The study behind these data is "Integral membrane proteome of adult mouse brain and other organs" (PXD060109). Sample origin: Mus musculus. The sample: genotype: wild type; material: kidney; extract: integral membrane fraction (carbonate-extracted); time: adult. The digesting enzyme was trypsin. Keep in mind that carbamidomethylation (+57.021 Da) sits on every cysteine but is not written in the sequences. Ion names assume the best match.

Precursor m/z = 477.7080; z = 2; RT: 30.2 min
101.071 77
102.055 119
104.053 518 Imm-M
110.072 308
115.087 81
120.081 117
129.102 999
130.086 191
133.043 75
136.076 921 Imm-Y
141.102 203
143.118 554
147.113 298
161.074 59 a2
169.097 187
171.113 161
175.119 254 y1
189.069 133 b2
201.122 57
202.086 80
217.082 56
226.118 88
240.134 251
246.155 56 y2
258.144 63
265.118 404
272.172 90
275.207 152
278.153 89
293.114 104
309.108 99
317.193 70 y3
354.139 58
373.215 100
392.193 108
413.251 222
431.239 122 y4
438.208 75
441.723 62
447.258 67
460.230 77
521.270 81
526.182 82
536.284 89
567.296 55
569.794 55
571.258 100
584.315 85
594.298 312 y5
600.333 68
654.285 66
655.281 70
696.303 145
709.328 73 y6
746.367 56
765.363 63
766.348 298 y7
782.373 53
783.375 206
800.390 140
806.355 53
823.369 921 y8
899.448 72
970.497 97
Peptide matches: {"MGGDYNAAR": "99%"}
Mods: none; Chemical formula: C38H59N13O14S; Calculated mass: 953.4025 Da; Matched intensity: 34%; Bonds covered: 8 of 8; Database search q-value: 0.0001; Order taken from the database: none